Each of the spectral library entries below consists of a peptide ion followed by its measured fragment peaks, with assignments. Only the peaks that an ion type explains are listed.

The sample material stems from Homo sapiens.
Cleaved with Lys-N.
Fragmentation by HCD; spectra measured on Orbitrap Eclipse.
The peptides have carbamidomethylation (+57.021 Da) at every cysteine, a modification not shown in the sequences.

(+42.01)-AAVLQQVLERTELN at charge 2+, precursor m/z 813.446
```
133.06   28% (y1)
185.09   26% (b2)
246.14   29% (y2)
284.16   100% (b3)
397.24   27% (b4)
632.34   18% (y5)
761.38   27% (y6)
874.46   29% (y7)
973.53   38% (y8)
1101.57   31% (y9)
1229.64   49% (y10)
1342.71   30% (y11)
1380.75   52% (b12)
```
P(correct): 99%